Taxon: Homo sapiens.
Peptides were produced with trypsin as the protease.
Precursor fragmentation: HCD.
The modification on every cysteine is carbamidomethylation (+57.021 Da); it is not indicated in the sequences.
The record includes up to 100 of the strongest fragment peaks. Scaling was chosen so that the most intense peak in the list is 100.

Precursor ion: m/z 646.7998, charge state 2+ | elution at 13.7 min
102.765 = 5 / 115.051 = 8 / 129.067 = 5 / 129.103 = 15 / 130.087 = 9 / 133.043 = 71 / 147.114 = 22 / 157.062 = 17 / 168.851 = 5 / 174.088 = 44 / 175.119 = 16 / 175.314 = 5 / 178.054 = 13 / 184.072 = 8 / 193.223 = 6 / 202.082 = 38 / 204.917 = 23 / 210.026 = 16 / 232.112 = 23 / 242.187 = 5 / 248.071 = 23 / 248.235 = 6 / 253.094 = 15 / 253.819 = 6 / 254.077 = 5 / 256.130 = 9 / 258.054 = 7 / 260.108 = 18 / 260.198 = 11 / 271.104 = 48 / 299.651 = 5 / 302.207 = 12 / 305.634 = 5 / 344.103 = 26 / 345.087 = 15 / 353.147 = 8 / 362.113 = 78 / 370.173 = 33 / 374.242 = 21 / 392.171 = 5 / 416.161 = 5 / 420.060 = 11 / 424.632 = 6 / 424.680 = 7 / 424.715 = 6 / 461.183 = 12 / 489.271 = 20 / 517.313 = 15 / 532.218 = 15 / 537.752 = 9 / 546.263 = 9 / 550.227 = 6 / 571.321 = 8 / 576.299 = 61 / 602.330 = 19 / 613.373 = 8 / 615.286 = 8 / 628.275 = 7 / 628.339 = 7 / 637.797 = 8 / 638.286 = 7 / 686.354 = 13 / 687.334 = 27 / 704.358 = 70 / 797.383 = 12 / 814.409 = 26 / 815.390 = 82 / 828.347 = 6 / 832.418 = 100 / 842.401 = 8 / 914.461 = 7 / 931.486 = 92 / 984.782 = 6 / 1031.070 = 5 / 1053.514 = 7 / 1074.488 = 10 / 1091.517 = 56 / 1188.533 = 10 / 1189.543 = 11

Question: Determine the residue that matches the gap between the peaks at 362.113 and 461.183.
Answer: The observed gap, 99.070, agrees with the residue mass of valine (V), 99.068.

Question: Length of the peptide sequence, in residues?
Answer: Peptide length = 11 residues.

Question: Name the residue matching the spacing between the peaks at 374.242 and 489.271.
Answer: The difference is 115.029, which corresponds to aspartate (D), residue mass 115.027.

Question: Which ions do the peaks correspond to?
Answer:
y7+ 832.42
y8+ 931.49
y7-NH3+ 815.39
b3+ 362.11
immonium C(cam) 133.04
y6+ 704.36
y5+ 576.30
y9+ 1091.52
a2+ 174.09
b2+ 202.08
y6-NH3+ 687.33
b3-H2O+ 344.10
y7-H2O+ 814.41
internal-SC 248.07
internal-CV-CO 232.11
y1+ 147.11
y3+ 374.24
y4+ 489.27
internal-CV 260.11
y1-H2O+ 129.10
b3-NH3+ 345.09
y6-H2O+ 686.35
b4+ 461.18
y2+ 260.20
y9-NH3+ 1074.49
y9++ 546.26
y1-NH3+ 130.09
y9-NH3++ 537.75
b2-H2O+ 184.07
precursor-H2O++ 637.80
precursor-NH3++ 638.29
y8-NH3+ 914.46
y2-H2O+ 242.19

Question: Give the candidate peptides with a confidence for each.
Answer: NSCVQQSDNLK
How sure: 99%
Next best: nothing close

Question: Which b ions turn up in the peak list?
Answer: b2, b3 and b4.

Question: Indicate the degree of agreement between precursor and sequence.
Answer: m/z calculated: 646.7986. Resulting error: +1.8 ppm.